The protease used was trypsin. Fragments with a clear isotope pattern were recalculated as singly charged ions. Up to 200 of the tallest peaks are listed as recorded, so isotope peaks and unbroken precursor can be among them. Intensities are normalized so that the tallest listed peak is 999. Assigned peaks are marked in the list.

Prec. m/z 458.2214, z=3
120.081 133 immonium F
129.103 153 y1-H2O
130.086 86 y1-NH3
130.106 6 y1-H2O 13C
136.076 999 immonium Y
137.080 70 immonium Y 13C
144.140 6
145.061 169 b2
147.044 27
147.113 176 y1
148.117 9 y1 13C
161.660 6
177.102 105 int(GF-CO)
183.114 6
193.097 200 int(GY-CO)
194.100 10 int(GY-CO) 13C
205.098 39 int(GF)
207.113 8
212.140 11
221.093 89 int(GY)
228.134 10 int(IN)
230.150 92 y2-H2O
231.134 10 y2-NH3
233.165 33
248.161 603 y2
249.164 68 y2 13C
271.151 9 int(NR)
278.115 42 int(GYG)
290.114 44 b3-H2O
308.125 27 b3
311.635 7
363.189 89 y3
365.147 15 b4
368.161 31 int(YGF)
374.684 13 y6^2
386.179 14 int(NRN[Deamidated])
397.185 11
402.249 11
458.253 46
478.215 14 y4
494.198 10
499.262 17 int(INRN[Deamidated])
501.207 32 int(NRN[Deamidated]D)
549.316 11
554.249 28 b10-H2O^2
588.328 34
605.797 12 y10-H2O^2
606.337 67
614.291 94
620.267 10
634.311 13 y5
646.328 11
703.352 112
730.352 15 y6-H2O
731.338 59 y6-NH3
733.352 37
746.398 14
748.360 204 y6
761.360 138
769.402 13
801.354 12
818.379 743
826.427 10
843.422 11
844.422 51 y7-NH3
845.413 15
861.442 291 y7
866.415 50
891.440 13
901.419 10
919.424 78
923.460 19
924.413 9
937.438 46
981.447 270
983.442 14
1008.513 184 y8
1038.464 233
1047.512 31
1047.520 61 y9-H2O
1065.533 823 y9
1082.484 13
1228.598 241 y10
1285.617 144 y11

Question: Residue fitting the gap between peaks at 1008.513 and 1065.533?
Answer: The step is 57.020; glycine (G) has residue mass 57.021 and matches it.

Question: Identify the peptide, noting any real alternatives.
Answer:
1) SGYGFINRN[Deamidated]DTK: confident, 98%

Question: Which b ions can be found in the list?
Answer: b2, b3 and b4.

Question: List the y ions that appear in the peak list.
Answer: y1, y2, y3, y4, y5, y6, y7, y8, y9, y10 and y11.

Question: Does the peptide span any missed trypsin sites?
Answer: 1: after R8.

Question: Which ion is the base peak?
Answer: m/z 136.076 represents immonium Y, namely the immonium ion of tyrosine.